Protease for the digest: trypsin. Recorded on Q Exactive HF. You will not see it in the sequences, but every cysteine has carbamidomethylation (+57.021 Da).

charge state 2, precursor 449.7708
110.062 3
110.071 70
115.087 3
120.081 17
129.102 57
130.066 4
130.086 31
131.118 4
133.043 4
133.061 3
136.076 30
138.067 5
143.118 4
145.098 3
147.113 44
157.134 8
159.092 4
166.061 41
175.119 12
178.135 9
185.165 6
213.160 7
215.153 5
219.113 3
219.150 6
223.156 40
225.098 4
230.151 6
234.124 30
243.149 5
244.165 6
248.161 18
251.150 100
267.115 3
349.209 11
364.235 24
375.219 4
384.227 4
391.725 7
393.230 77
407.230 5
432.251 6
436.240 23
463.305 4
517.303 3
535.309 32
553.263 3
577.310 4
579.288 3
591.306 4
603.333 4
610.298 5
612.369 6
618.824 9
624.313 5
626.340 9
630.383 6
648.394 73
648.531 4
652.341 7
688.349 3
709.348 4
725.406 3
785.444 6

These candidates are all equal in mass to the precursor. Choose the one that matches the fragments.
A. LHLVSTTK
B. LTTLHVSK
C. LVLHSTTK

A (LHLVSTTK).

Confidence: confident
Explained peaks: imm H 110.071, y1-H2O 129.102, y1-NH3 130.086, y1 147.113, int. LV-CO 185.165, int. LV 213.160, a2 223.156, y2-H2O 230.151, y2 248.161, b2 251.150, y3 349.209, b3 364.235, y7-H2O²⁺ 384.227, y7²⁺ 393.230, y4 436.240, b4 463.305, y5-H2O 517.303, y5 535.309, y6-H2O 630.383, y6 648.394